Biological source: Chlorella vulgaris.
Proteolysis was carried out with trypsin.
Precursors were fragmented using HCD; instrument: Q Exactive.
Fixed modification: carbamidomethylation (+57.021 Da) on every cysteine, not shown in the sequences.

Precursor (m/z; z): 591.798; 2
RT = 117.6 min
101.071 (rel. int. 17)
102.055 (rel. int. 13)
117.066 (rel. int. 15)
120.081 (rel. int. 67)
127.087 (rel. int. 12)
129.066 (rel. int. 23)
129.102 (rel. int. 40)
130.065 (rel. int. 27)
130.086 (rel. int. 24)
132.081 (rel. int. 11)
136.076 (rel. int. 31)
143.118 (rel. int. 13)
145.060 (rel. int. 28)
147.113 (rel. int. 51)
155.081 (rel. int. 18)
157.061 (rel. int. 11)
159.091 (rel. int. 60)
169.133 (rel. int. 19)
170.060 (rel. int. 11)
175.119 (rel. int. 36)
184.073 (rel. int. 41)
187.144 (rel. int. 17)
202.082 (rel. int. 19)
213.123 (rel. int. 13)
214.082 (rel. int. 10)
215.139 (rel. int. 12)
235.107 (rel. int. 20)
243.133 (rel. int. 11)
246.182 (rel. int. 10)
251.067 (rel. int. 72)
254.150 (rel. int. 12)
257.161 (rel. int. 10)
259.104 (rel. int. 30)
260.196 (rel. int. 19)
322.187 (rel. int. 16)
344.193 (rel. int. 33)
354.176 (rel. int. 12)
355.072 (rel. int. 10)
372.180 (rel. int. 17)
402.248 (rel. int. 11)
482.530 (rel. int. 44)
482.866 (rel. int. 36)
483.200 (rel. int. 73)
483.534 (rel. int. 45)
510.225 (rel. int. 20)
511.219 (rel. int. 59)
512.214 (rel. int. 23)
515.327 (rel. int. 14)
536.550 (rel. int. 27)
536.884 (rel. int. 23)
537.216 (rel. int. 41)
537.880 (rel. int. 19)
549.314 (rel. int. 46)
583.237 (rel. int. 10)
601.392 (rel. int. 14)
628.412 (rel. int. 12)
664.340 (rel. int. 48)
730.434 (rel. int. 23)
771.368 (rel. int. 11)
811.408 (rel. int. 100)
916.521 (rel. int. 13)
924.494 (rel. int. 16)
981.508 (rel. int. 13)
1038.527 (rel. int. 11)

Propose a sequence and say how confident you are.
1) SGGGLFDNIFR, probability 0.99

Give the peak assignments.
m/z 117.07: a2
m/z 120.08: imm(F)
m/z 145.06: b2
m/z 175.12: y1
m/z 184.07: b3-H2O
m/z 202.08: b3
m/z 259.10: b4
m/z 322.19: y2
m/z 354.18: b5-H2O
m/z 549.31: y4
m/z 664.34: y5
m/z 811.41: y6
m/z 924.49: y7
m/z 981.51: y8
m/z 1038.53: y9

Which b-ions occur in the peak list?
b2, b3 and b4.

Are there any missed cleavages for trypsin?
Zero missed sites.

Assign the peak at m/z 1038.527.
The annotation at m/z 1038.527 is y9, which stands for the last 9 residues (GGLFDNIFR), charge 1+.

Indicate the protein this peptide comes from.
Plasma membrane ATPase (D9Q98_007739, A0A9D4THE2), residues 967 to 977.